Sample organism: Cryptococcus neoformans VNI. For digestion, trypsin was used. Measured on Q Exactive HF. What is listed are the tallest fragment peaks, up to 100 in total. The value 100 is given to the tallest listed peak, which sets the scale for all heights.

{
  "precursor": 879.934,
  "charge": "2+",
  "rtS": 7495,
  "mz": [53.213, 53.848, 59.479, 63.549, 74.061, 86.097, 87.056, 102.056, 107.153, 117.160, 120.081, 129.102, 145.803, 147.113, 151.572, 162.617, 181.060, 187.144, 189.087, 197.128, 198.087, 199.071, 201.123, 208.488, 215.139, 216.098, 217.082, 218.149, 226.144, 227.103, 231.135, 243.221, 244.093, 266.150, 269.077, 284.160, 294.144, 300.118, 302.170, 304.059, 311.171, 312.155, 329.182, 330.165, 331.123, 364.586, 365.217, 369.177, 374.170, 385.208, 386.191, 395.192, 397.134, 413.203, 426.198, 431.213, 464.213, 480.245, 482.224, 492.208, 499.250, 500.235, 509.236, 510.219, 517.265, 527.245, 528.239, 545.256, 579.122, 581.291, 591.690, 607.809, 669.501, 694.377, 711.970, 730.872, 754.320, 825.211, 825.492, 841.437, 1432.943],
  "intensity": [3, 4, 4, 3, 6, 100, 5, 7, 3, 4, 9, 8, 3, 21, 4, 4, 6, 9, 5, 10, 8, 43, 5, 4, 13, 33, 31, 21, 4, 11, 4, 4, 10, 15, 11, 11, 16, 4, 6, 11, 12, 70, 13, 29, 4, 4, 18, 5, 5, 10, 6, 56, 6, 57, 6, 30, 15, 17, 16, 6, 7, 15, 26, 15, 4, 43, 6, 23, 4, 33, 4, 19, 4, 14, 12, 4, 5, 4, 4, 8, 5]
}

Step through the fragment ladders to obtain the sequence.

The precursor, m/z 879.934 with charge state 2+, has neutral mass 1757.853 Da.

Reading the y ions from the C-terminus, with water plus a proton (19.018) as the start:
y1 147.113: +128.095 = K
y2 218.149: +71.036 = A
y3 365.217: +147.068 = F
y4 480.245: +115.028 = D
y5 581.291: +101.046 = T
y6 694.377: +113.086 = L/I
y7 841.437: +147.060 = F
Subtract the last y ion from the whole peptide (MH+): 917.42 = a gap, left open

b series, reading in from the N-terminus, initial value a proton (1.007):
b2 217.082: +216.075 = a gap consistent with D + T, or E + S
b3 330.165: +113.083 = L/I
b4 431.213: +101.048 = T
b5 545.256: +114.043 = N

Between the cleavages of b 545.256 and y 841.437, by the precursor mass: 373.18 = a gap, left open

That gives [216.075]LTN[373.18]FLTDFAK; these steps do not settle the rest. Mass does not tell L from I, so L stands for either.

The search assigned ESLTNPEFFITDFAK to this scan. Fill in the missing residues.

ES weighs 216.075, for the gap of 216.075.
PEF weighs 373.164, for the gap of 373.18.
Whole peptide: calculated 1757.851 Da, measured 1757.853.

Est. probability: 99%
Explained peaks:
74.061  imm T
86.097  imm L/I
87.056  imm N
102.056  a1+
120.081  imm F
129.102  y1-H2O+
147.113  y1+
187.144  int(LT-CO)
189.087  a2+
197.128  int(LT-H2O)
198.087  int(TN-H2O)
199.071  b2-H2O+
201.123  y2-NH3+
215.139  int(LT)
216.098  int(TN)
217.082  b2+
218.149  y2+
227.103  int(PE)
302.170  a3+
311.171  int(LTN-H2O)
312.155  b3-H2O+
329.182  int(LTN)
330.165  b3+
365.217  y3+
374.170  int(PEF)
413.203  b4-H2O+
431.213  b4+
480.245  y4+
517.265  a5+
527.245  b5-H2O+
545.256  b5+
581.291  y5+
607.809  y10++
694.377  y6+
754.320  b7-NH3+
841.437  y7+